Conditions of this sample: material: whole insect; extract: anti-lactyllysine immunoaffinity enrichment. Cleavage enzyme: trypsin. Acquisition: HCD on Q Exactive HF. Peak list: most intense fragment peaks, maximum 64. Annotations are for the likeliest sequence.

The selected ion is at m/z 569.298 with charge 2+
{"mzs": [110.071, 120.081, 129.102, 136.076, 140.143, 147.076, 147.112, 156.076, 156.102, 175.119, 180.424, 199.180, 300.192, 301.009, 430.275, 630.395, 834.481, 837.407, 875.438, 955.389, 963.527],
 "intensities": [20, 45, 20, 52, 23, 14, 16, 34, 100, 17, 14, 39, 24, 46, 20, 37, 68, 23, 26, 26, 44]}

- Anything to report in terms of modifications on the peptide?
  Yes, modified as follows: lactylation on K6.

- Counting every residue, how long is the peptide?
  Number of residues: 10.

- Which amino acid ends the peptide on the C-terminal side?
  It is arginine (R).

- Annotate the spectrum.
  120.08  imm. F
147.08  a2
175.12  y1
430.28  y4
630.40  y5
834.48  y7
963.53  y8

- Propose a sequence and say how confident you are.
  SSEGFK(+72.02)ALAR 0.90

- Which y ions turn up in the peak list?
  y1, y4, y5, y7 and y8.

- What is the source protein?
  Sodium/potassium-transporting ATPase subunit alpha (LOC113210068, A0A6J1SYY3, Frankliniella occidentalis), residues 396 to 405.

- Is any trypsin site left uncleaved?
  No missed sites.

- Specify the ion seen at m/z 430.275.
  The peak at m/z 430.275 is y4: the last 4 residues (ALAR), charge 1+.